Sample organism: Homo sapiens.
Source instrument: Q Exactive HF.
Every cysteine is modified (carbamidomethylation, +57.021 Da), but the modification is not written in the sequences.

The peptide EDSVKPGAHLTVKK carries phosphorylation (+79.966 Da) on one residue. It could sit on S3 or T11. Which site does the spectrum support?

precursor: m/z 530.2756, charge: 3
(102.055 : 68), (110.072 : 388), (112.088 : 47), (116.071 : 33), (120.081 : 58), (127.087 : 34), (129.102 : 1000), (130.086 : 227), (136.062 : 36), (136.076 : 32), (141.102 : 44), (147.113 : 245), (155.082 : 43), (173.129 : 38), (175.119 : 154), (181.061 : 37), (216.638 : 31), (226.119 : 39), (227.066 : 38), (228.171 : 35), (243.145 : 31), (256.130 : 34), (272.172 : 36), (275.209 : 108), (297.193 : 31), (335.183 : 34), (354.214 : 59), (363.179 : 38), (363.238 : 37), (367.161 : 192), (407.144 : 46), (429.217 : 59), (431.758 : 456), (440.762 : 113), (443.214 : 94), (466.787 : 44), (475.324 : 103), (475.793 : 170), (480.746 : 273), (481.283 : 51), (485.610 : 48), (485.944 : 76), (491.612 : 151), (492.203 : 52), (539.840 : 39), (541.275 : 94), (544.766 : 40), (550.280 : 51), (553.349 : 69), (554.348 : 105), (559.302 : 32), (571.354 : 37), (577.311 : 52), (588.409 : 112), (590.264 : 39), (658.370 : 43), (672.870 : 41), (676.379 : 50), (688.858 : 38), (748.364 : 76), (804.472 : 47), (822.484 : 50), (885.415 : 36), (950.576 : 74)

The modification is assigned to S3: EDS(ph)VKPGAHLTVKK. Evidence: y4 at 475.324, y9 2+ at 475.793 and y5 at 588.409. Fits S3. Does not fit T11.

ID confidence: very high, 99%
Marked peaks: [(129.102, "y1-H2O"), (110.072, "immonium H"), (147.113, "y1"), (130.086, "y1-NH3"), (475.793, "y9 2+"), (588.409, "y5"), (275.209, "y2"), (475.324, "y4"), (950.576, "y9"), (102.055, "a1"), (354.214, "int. KPGA"), (577.311, "int. PGAHLT"), (492.203, "b9-H2O 2+"), (466.787, "y9-H2O 2+"), (672.870, "y12 2+"), (226.119, "int. PGA"), (539.840, "y10 2+"), (363.179, "int. PGAH"), (227.066, "b2-H2O"), (363.238, "y6 2+")]